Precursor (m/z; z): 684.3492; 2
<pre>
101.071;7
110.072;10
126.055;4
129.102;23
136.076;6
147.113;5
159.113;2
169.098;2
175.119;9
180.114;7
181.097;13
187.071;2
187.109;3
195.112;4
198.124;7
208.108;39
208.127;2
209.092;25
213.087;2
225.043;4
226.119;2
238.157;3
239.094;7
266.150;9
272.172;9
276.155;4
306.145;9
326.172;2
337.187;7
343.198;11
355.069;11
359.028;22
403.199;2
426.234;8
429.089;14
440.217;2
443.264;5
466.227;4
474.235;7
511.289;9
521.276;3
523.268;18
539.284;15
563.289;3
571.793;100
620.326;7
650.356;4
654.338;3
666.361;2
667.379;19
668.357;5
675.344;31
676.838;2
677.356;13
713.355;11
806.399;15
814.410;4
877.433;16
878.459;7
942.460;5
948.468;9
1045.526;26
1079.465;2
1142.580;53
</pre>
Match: QPPPAAESQSSLR
Reliability: 0.99
Lower-ranked matches: -
Mods: none; Precursor mass error: -0.2 ppm; Share of listed intensity explained: 60%; Backbone bonds with an ion: 8 of 12; Residues the ladder does not order: S8-L12
Peak assignments: 571.793 y11++; 1142.580 y11; 208.108 b2-H2O; 675.344 prec-H2O++; 1045.526 y10; 209.092 b2-NH3; 523.268 y10++; 877.433 y8; 806.399 y7; 677.356 y6; 175.119 y1; 948.468 y9; 306.145 b3-NH3; 266.150 int PPA; 620.326 y12++; 474.235 b5-NH3; 101.071 a1; 198.124 a2; 337.187 int PPAA; 466.227 y9-NH3++; 195.112 int PP; 169.098 int PA; 403.199 b4-NH3; 226.119 b2

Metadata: The sample derives from Homo sapiens. MS/MS fragmentation: HCD.